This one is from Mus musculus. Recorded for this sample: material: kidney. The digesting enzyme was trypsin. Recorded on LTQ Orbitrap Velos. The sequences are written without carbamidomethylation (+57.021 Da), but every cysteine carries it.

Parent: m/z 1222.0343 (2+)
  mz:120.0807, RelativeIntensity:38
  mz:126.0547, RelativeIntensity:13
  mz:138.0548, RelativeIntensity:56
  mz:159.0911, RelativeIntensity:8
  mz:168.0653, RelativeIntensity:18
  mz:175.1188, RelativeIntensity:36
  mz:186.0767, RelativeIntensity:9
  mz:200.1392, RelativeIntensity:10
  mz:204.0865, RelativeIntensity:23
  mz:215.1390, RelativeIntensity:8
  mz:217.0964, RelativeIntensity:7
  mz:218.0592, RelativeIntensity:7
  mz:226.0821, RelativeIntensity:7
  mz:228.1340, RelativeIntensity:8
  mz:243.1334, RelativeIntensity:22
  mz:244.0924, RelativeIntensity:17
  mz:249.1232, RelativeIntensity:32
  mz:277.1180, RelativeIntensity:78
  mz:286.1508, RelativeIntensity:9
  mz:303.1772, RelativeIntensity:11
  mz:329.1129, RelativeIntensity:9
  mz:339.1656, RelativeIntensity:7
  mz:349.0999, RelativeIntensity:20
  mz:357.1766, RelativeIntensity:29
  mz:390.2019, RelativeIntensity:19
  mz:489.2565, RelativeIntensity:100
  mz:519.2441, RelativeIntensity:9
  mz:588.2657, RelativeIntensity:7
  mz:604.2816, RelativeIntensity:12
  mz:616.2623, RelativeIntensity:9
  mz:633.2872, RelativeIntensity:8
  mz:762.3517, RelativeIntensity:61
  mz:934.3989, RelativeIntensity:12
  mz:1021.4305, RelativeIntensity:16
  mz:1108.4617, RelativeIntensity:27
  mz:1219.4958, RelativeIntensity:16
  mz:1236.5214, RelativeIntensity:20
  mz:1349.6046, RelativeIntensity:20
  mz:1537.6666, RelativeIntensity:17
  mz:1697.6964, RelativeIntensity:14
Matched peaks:
* 175.1188 = y1 +R
* 303.1772 = y2 +Q
* 489.2565 = y3 +W
* 604.2816 = y4 +D
* 762.3517 = y6 +SA
* 934.3989 = y8 +GD
* 1021.4305 = y9 +S
* 1108.4617 = y10 +S
* 1236.5214 = y11 +Q
* 1349.6046 = y12 +I
* 1537.6666 = y14 +GM
* 1697.6964 = y15 +C
* 277.1180 = b2 +FE
* 390.2019 = b3 +L
* 519.2441 = b4 +E
* 633.2872 = b5 +N
* 286.1508 = y2-NH3
* 1219.4958 = y11-NH3
* 616.2623 = b5-NH3
* 249.1232 = a2
* 200.1392 = internal NI-CO
* 215.1390 = internal EL-CO
* 218.0592 = internal CG
* 226.0821 = internal EN-H2O
* 228.1340 = internal NI
* 243.1334 = internal EL
* 244.0924 = internal EN
* 339.1656 = internal LEN-H2O
* 349.0999 = internal CGM
* 357.1766 = internal LEN
* 120.0807 = imm(F)
* 159.0911 = imm(W)
Best hit: FELENICGMIQSSGDSADWQR (99%)
Formula: C102H155N29O37S2; Monoisotopic mass: 2442.0580 Da; Error: -1.6 ppm; Matched intensity: 83%; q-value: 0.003; Source protein: Meprin A subunit beta (Mep1b, Q61847); Residues: 268-288; Protein's organism: Mus musculus; Observed mass: 2442.054 Da; Peptide ends: one end was not made by the enzyme